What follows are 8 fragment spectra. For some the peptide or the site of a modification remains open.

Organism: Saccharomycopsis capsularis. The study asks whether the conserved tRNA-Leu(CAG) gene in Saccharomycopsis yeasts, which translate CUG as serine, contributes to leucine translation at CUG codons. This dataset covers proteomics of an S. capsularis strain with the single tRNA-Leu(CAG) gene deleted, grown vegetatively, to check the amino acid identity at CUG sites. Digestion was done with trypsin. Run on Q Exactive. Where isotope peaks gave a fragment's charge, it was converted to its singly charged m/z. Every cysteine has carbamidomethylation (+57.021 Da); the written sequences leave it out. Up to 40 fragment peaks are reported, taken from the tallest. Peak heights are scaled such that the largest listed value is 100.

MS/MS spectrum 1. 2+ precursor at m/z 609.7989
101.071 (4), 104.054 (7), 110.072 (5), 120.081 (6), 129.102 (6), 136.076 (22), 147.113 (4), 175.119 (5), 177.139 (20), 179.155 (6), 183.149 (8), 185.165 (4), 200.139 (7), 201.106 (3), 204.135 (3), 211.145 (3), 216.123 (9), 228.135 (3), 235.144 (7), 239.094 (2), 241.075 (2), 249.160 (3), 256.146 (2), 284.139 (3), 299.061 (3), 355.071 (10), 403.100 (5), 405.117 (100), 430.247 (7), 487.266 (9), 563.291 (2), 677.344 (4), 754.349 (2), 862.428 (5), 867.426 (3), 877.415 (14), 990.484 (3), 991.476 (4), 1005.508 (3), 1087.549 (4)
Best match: MPIGQEWTTR (high, 90%)
Theoretical neutral mass: 1217.5863 Da; Bond coverage: 5 of 9; Protein: Utp14 protein (DASC09_043690, A0AAV5QQM6); Position in protein: 784-793
Matched peaks:
101.071 4 imm. Q
104.054 7 imm. M
110.072 5 ?
120.081 6 ?
129.102 6 ?
136.076 22 ?
147.113 4 ?
175.119 5 y1
177.139 20 ?
179.155 6 ?
183.149 8 ?
185.165 4 ?
200.139 7 ?
201.106 3 a2
204.135 3 ?
211.145 3 ?
216.123 9 ?
228.135 3 ?
235.144 7 ?
239.094 2 ?
241.075 2 ?
249.160 3 ?
256.146 2 ?
284.139 3 ?
299.061 3 ?
355.071 10 ?
403.100 5 ?
405.117 100 ?
430.247 7 ?
487.266 9 ?
563.291 2 y4
677.344 4 ?
754.349 2 ?
862.428 5 ?
867.426 3 ?
877.415 14 y7
990.484 3 y8
991.476 4 ?
1005.508 3 ?
1087.549 4 y9

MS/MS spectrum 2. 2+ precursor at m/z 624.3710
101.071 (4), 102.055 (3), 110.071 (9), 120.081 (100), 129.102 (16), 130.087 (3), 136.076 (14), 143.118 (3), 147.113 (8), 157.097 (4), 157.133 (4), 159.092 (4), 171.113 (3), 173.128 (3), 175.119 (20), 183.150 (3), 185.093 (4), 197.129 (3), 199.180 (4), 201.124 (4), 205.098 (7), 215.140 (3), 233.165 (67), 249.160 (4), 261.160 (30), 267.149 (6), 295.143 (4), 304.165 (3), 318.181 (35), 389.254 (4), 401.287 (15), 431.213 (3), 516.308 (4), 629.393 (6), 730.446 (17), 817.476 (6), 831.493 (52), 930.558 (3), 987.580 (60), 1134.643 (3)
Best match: LFGVTTLDILR (very high, 99%)
Theoretical neutral mass: 1246.7285 Da; Bond coverage: 9 of 10; Protein: Malate dehydrogenase (DASC09_047050, A0AAV5QS28); Position in protein: 160-170
Matched peaks:
101.071 4 ?
102.055 3 ?
110.071 9 ?
120.081 100 imm. F
129.102 16 int. GV-CO
130.087 3 ?
136.076 14 ?
143.118 3 ?
147.113 8 ?
157.097 4 int. GV
157.133 4 ?
159.092 4 ?
171.113 3 ?
173.128 3 int. VT-CO
175.119 20 y1
183.150 3 ?
185.093 4 ?
197.129 3 int. TL-H2O
199.180 4 ?
201.124 4 int. VT
205.098 7 int. FG
215.140 3 int. TL
233.165 67 a2
249.160 4 ?
261.160 30 b2
267.149 6 ?
295.143 4 ?
304.165 3 int. FGV
318.181 35 b3
389.254 4 ?
401.287 15 y3
431.213 3 int. TTLD
516.308 4 y4
629.393 6 y5
730.446 17 y6
817.476 6 ?
831.493 52 y7
930.558 3 y8
987.580 60 y9
1134.643 3 y10

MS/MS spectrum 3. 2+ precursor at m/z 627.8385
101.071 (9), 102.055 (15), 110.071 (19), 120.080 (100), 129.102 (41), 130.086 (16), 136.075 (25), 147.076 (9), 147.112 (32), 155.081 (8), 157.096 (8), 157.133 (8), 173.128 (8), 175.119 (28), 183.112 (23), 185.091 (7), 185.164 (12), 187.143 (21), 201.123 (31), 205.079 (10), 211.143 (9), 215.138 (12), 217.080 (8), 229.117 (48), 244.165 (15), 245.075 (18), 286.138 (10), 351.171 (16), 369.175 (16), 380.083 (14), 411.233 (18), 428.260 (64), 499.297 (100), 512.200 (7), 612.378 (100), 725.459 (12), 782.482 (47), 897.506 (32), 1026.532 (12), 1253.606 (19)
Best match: LDEDGLIAPGVR (very high, 99%)
Theoretical neutral mass: 1253.6616 Da; Bond coverage: 8 of 11; Protein: DNA-directed RNA polymerase subunit beta (I6ZVJ0); Position in protein: 583-594
Matched peaks:
101.071 9 ?
102.055 15 imm. E
110.071 19 ?
120.080 100 ?
129.102 41 int. GV-CO
130.086 16 ?
136.075 25 ?
147.076 9 ?
147.112 32 ?
155.081 8 int. PG
157.096 8 int. GV
157.133 8 ?
173.128 8 ?
175.119 28 y1
183.112 23 ?
185.091 7 ?
185.164 12 ?
187.143 21 ?
201.123 31 a2
205.079 10 ?
211.143 9 ?
215.138 12 ?
217.080 8 int. DE-CO
229.117 48 b2
244.165 15 ?
245.075 18 int. DE
286.138 10 int. DGL
351.171 16 ?
369.175 16 ?
380.083 14 ?
411.233 18 y4-NH3
428.260 64 y4
499.297 100 y5
512.200 7 b5-H2O
612.378 100 y6
725.459 12 y7
782.482 47 y8
897.506 32 y9
1026.532 12 ?
1253.606 19 ?

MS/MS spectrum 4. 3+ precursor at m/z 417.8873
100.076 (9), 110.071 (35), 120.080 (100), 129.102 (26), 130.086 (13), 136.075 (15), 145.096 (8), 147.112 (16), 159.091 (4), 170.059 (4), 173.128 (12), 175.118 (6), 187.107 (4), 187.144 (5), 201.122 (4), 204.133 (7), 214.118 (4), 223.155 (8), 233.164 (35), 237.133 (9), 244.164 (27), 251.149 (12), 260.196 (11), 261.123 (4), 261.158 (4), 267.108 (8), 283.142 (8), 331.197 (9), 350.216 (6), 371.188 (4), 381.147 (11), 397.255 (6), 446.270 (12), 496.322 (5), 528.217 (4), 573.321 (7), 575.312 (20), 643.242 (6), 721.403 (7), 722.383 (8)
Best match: HEGGFDLVHIK (very high, 99%)
Theoretical neutral mass: 1250.6408 Da; Bond coverage: 8 of 10; Protein: 40S ribosomal protein S4 (DASC09_021130, A0AAV5QIW6); Position in protein: 201-211
Matched peaks:
100.076 9 ?
110.071 35 imm. H
120.080 100 imm. F
129.102 26 y1-H2O
130.086 13 y1-NH3
136.075 15 ?
145.096 8 ?
147.112 16 y1
159.091 4 ?
170.059 4 ?
173.128 12 ?
175.118 6 ?
187.107 4 ?
187.144 5 ?
201.122 4 ?
204.133 7 ?
214.118 4 ?
223.155 8 int. HI-CO
233.164 35 ?
237.133 9 int. VH
244.164 27 ?
251.149 12 int. HI
260.196 11 y2
261.123 4 ?
261.158 4 ?
267.108 8 b2
283.142 8 ?
331.197 9 ?
350.216 6 int. LVH
371.188 4 ?
381.147 11 b4
397.255 6 y3
446.270 12 ?
496.322 5 y4
528.217 4 b5
573.321 7 ?
575.312 20 ?
643.242 6 b6
721.403 7 ?
722.383 8 ?

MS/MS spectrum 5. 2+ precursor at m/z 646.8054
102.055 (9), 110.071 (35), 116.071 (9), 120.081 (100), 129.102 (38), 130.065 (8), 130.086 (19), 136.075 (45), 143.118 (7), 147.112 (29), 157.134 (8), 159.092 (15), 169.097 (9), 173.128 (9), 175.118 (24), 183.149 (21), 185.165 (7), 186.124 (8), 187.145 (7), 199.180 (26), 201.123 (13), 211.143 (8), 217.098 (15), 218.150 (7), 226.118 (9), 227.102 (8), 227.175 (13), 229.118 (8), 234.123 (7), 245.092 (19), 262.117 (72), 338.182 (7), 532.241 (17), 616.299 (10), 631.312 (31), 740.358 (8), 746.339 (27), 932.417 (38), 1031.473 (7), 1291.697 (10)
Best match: FNVWDVGGQDR (very high, 99%)
Theoretical neutral mass: 1291.5945 Da; Bond coverage: 6 of 10; Protein: Arf family GTPase (DASC09_026330, A0AAV5QMB9); Position in protein: 63-73
Matched peaks:
102.055 9 ?
110.071 35 ?
116.071 9 ?
120.081 100 imm. F
129.102 38 ?
130.065 8 ?
130.086 19 ?
136.075 45 ?
143.118 7 ?
147.112 29 ?
157.134 8 ?
159.092 15 imm. W
169.097 9 ?
173.128 9 ?
175.118 24 y1
183.149 21 ?
185.165 7 ?
186.124 8 ?
187.145 7 ?
199.180 26 ?
201.123 13 ?
211.143 8 ?
217.098 15 ?
218.150 7 ?
226.118 9 ?
227.102 8 ?
227.175 13 ?
229.118 8 ?
234.123 7 a2
245.092 19 b2-NH3
262.117 72 b2
338.182 7 ?
532.241 17 y5
616.299 10 ?
631.312 31 y6
740.358 8 ?
746.339 27 y7
932.417 38 y8
1031.473 7 y9
1291.697 10 ?

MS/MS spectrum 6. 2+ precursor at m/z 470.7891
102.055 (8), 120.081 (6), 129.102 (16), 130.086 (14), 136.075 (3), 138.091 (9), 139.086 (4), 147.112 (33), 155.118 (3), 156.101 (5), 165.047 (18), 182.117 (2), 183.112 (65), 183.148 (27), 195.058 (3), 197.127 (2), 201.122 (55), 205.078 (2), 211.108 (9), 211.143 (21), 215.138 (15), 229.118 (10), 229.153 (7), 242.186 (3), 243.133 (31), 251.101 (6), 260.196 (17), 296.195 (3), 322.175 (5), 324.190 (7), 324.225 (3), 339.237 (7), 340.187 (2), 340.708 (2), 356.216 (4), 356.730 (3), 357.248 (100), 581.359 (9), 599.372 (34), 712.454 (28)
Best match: EVIELPLK (moderate, 80%)
Matched peaks:
102.055 8 a1
120.081 6 ?
129.102 16 y1-H2O
130.086 14 y1-NH3
136.075 3 ?
138.091 9 ?
139.086 4 ?
147.112 33 y1
155.118 3 ?
156.101 5 ?
165.047 18 ?
182.117 2 ?
183.112 65 ?
183.148 27 int. LP-CO
195.058 3 ?
197.127 2 ?
201.122 55 a2
205.078 2 ?
211.108 9 b2-H2O
211.143 21 int. LP
215.138 15 int. IE-CO
229.118 10 b2
229.153 7 ?
242.186 3 y2-H2O
243.133 31 int. IE
251.101 6 ?
260.196 17 y2
296.195 3 ?
322.175 5 int. ELP-H2O
324.190 7 b3-H2O
324.225 3 int. LPL
339.237 7 y3-H2O
340.187 2 int. ELP
340.708 2 ?
356.216 4 int. IEL
356.730 3 y6++
357.248 100 y3
581.359 9 y5-H2O
599.372 34 y5
712.454 28 y6

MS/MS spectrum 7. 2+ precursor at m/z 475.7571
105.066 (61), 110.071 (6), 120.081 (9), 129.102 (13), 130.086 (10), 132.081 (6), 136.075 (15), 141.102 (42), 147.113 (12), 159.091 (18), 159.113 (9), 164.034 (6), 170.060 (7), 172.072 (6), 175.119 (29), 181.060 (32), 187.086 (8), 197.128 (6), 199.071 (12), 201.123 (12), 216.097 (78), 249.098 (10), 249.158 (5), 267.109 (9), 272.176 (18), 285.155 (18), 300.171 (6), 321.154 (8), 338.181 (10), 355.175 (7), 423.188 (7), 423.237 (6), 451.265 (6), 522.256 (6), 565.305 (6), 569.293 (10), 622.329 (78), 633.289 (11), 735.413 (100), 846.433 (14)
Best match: SQLGNLYR (very high, 98%)
Theoretical neutral mass: 949.4981 Da; Bond coverage: 6 of 7; Protein: Nuclear transport factor 2 (DASC09_054210, A0AAV5QTQ3); Position in protein: 26-33
Matched peaks:
105.066 61 ?
110.071 6 ?
120.081 9 ?
129.102 13 ?
130.086 10 ?
132.081 6 ?
136.075 15 imm. Y
141.102 42 ?
147.113 12 ?
159.091 18 ?
159.113 9 ?
164.034 6 ?
170.060 7 ?
172.072 6 int. GN
175.119 29 y1
181.060 32 ?
187.086 8 ?
197.128 6 ?
199.071 12 b2-NH3
201.123 12 ?
216.097 78 b2
249.098 10 ?
249.158 5 ?
267.109 9 ?
272.176 18 ?
285.155 18 int. LGN
300.171 6 ?
321.154 8 y2-NH3
338.181 10 y2
355.175 7 ?
423.188 7 ?
423.237 6 ?
451.265 6 y3
522.256 6 ?
565.305 6 y4
569.293 10 ?
622.329 78 y5
633.289 11 ?
735.413 100 y6
846.433 14 ?

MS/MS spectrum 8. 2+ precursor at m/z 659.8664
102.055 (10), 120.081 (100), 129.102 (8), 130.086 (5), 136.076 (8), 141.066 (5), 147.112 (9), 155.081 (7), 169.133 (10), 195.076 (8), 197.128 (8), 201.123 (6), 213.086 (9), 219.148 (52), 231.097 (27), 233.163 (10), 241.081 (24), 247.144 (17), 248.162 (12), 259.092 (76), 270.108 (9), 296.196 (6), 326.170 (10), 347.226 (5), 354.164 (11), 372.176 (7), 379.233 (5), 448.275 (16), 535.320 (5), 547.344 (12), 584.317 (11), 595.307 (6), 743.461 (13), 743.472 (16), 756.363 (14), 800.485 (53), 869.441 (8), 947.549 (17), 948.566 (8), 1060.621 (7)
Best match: EEIFGPVVTVTK (high, 90%); or EEIFGPVVSLTK (very low, 10%)
Theoretical neutral mass: 1317.7180 Da; Bond coverage: 9 of 11; Protein: Aldehyde dehydrogenase 5, mitochondrial (DASC09_041190, A0AAV5QQU9); Position in protein: 397-408
Matched peaks for the first candidate:
102.055 10 a1
120.081 100 imm. F
129.102 8 y1-H2O
130.086 5 y1-NH3
136.076 8 ?
141.066 5 ?
147.112 9 y1
155.081 7 int. GP
169.133 10 int. PV-CO
195.076 8 ?
197.128 8 int. PV
201.123 6 int. VT
213.086 9 ?
219.148 52 ?
231.097 27 a2
233.163 10 ?
241.081 24 b2-H2O
247.144 17 ?
248.162 12 y2
259.092 76 b2
270.108 9 ?
296.196 6 int. PVV
326.170 10 ?
347.226 5 y3
354.164 11 b3-H2O
372.176 7 b3
379.233 5 ?
448.275 16 y4
535.320 5 ?
547.344 12 y5
584.317 11 ?
595.307 6 ?
743.461 13 y7
743.472 16 ?
756.363 14 ?
800.485 53 y8
869.441 8 ?
947.549 17 y9
948.566 8 ?
1060.621 7 y10